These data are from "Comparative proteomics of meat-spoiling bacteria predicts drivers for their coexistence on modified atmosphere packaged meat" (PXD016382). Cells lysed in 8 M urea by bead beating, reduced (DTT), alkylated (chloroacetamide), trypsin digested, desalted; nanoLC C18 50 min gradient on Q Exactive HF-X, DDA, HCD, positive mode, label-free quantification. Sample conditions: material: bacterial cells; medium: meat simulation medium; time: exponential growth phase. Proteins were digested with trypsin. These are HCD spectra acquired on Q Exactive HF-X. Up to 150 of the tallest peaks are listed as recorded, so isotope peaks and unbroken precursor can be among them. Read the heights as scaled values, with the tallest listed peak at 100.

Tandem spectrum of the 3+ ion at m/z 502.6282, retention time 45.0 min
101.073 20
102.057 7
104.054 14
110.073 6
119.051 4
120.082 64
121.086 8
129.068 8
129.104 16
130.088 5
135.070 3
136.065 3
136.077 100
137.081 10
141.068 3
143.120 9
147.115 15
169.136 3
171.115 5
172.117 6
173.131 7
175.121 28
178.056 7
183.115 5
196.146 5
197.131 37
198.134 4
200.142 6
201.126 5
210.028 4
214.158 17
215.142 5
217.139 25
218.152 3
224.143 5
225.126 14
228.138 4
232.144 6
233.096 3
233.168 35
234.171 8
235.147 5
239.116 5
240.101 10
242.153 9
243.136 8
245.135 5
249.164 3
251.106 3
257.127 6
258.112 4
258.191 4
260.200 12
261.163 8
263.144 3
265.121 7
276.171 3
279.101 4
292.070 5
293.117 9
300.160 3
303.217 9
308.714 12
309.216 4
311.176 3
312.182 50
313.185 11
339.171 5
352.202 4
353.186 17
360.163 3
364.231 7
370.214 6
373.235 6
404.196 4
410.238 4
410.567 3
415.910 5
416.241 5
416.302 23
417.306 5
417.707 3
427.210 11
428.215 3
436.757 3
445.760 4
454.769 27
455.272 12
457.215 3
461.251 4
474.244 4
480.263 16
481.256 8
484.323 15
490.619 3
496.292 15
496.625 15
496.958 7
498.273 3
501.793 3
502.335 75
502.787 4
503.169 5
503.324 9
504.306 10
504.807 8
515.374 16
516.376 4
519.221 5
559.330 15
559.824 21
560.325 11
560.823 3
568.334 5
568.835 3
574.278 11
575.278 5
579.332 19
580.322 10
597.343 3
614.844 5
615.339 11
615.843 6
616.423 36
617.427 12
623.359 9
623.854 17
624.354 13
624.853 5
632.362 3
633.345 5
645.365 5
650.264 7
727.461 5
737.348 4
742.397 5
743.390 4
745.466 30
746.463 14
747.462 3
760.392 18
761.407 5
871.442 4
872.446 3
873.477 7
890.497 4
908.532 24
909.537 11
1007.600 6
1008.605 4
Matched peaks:
y1: 175.121
y2: 303.217
y3: 416.302
y4: 515.374
y4++: 258.191
y5: 616.423
y5++: 308.714
y6: 745.466
y6++: 373.235
y7: 908.532
y7++: 454.769
y8: 1007.600
y8++: 504.306
y9++: 568.334
y10++: 632.362
b2: 242.153
b3: 370.214
b4: 498.273
b5: 597.343
y3-NH3++: 200.142
y6-H2O: 727.461
y6-H2O++: 364.231
y7-H2O++: 445.760
y9-H2O++: 559.330
y9-NH3++: 559.824
y10-H2O++: 623.359
y10-NH3++: 623.854
b2-H2O: 224.143
b2-NH3: 225.126
b3-H2O: 352.202
b3-NH3: 353.186
b4-H2O: 480.263
b5-H2O: 579.332
b5-NH3: 580.322
b6-H2O: 742.397
b6-NH3: 743.390
b7-H2O: 871.442
a1: 101.073
a2: 214.158
precursor-H2O+++: 496.292
int TV-CO: 173.131
int TV-H2O: 183.115
int TV: 201.126
int QV: 228.138
int VY-CO: 235.147
int QQ: 257.127
int VY: 263.144
int YE-CO: 265.121
int YE: 293.117
imm(E): 102.057
imm(Y): 136.077
imm(Y) isotope: 137.081
y5++ isotope: 309.216
y3 isotope: 417.306
y7++ isotope: 455.272
precursor-H2O+++ isotope: 496.625
precursor-H2O+++ 2nd isotope: 496.958
y8++ isotope: 504.807
y4 isotope: 516.376
y9-NH3++ isotope: 560.325
y9-NH3++ 2nd isotope: 560.823
y9++ isotope: 568.835
y5 isotope: 617.427
y10-NH3++ isotope: 624.354
y10-NH3++ 2nd isotope: 624.853
y6 isotope: 746.463
y6 2nd isotope: 747.462
b7-H2O isotope: 872.446
y7 isotope: 909.537
y8 isotope: 1008.605
Leading candidate: QLQQVYETVLKR picked at isotope +1
Assignment confidence: highly likely, 90%
Molecular formula: C67H113N19O20
Monoisotopic mass: 1503.8409 Da
Bonds covered: 10 of 11
Neutral mass: 1504.863 Da (M+1 peak)
Stretches of unproven order: Q1-L2